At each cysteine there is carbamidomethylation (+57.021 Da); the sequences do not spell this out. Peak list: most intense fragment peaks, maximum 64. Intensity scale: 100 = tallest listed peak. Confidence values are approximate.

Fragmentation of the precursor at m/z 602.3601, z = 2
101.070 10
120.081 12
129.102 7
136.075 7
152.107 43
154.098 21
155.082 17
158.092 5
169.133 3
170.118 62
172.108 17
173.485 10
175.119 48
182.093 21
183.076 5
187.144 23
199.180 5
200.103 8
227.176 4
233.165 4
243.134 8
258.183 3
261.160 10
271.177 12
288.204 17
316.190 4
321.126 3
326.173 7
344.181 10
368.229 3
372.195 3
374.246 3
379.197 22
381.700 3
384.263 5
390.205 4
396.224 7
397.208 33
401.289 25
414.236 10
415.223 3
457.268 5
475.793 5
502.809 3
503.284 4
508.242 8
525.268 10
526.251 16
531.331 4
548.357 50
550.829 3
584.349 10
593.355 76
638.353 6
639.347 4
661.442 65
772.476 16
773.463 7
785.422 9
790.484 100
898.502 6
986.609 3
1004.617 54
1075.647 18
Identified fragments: {"175.12": "y1 +R", "288.20": "y2 +L", "401.29": "y3 +L", "548.36": "y4 +F", "661.44": "y5 +L", "790.48": "y6 +E", "1004.62": "y7 +K(+86.04)", "502.81": "y7(2+)", "1075.65": "y8 +A", "200.10": "b2 +QA", "414.24": "b3 +K(+86.04)", "158.09": "y1-NH3", "271.18": "y2-NH3", "384.26": "y3-NH3", "531.33": "y4-NH3", "772.48": "y6-H2O", "773.46": "y6-NH3", "986.61": "y7-H2O", "182.09": "b2-H2O", "183.08": "b2-NH3", "396.22": "b3-H2O", "397.21": "b3-NH3", "525.27": "b4-H2O", "526.25": "b4-NH3", "638.35": "b5-H2O", "785.42": "b6-H2O", "898.50": "b7-H2O", "101.07": "a1", "172.11": "a2", "593.36": "precursor-H2O(2+)", "199.18": "internal LL-CO", "227.18": "internal LL", "233.17": "internal LF-CO", "243.13": "internal EL", "261.16": "internal LF", "316.19": "internal K(+86.04)E-CO", "326.17": "internal K(+86.04)E-H2O", "344.18": "internal K(+86.04)E", "372.20": "internal ELF-H2O", "374.25": "internal LFL", "390.21": "internal ELF", "457.27": "internal K(+86.04)EL", "120.08": "imm F"}
Interpretation: QAK(+86.04)ELFLLR, probability 90%
Matched intensity: 74% | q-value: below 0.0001 | Residues whose order the peaks leave open: none

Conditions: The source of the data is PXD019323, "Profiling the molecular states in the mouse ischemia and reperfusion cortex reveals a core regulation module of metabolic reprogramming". Biological source: Mus musculus. The study examines how lactate accumulating during the ischemia stage of ischemic stroke affects brain injury through protein lysine lactylation. Label-free proteome and lactylproteome profiling compared mouse ischemic cortex from sham mice, mice after 6 h ischemia, and mice after 1.5 h ischemia plus 24 h reperfusion, with three replicates per group. The proteins had been digested by trypsin. The peptide ions were fragmented by HCD; the mass spectrometer was Q Exactive Plus.